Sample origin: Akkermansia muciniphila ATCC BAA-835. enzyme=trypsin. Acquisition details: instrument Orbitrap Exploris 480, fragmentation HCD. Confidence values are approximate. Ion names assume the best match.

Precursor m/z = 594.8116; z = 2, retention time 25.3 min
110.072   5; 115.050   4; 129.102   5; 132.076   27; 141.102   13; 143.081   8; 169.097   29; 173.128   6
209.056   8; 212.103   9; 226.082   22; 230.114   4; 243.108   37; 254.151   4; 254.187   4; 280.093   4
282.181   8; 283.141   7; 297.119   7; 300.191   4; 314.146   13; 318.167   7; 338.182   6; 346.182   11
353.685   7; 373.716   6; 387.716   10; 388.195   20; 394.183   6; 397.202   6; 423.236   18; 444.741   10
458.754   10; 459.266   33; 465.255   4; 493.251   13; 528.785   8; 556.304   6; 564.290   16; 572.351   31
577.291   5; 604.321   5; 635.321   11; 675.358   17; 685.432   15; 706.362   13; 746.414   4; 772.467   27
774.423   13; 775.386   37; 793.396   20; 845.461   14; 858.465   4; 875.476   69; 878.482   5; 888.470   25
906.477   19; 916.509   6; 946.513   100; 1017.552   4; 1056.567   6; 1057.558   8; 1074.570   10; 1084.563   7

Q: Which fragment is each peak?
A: 946.513 y(9), 875.476 y(8), 243.108 b(2), 459.266 y(4), 572.351 y(5), 772.467 y(7), 226.082 b(2)-NH3, 685.432 y(6), 314.146 b(3), 346.182 y(3), 1074.570 y(10), 528.785 y(10)-H2O 2+, 297.119 b(3)-NH3, 1056.567 y(10)-H2O

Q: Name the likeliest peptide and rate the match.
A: NQACSLILNGR
Estimated probability: 99%
Could also be: none found

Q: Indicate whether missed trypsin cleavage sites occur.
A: Missed cleavages: none.

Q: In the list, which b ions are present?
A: b2 and b3.

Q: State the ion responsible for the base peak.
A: At m/z 946.513: y(9), corresponding to the last 9 residues (ACSLILNGR), charge 1+.

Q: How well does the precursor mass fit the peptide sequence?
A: We calculate m/z 594.8113, so the error is +0.5 ppm.